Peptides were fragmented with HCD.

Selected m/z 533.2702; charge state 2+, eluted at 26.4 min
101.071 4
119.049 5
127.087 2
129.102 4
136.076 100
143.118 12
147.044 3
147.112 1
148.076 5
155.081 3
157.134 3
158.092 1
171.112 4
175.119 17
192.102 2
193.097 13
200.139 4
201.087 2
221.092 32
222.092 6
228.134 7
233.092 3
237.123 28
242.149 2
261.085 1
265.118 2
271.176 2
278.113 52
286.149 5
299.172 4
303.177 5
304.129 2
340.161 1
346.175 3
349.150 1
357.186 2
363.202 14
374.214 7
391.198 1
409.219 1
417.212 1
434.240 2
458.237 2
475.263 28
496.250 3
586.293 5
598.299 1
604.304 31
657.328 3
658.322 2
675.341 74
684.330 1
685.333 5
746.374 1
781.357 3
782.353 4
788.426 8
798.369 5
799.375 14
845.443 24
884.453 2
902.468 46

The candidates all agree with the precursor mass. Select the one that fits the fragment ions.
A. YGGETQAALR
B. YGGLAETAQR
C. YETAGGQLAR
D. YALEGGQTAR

B fits best. In terms of matched b and y ions, the counts are 6 for A, 12 for B, 2 for C and 3 for D.

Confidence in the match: very high
Identified fragments:
- 101.071: immonium Q
- 136.076: immonium Y
- 143.118: internal GL-CO
- 158.092: y1-NH3
- 171.112: internal GL
- 175.119: y1
- 193.097: a2
- 201.087: internal AE
- 221.092: b2
- 228.134: internal GGL
- 242.149: internal GLA
- 278.113: b3
- 286.149: y2-NH3
- 299.172: internal GGLA
- 303.177: y2
- 357.186: y3-NH3
- 363.202: a4
- 374.214: y3
- 391.198: b4
- 458.237: y4-NH3
- 475.263: y4
- 586.293: y5-H2O
- 604.304: y5
- 657.328: y6-H2O
- 675.341: y6
- 788.426: y7
- 845.443: y8
- 884.453: y9-H2O
- 902.468: y9
Probably mixed in: TYNSTSFSR, 2+, precursor 531.75. Ions: b2 265.118, y3 409.219, y4 496.250, y6 684.330, y7 798.369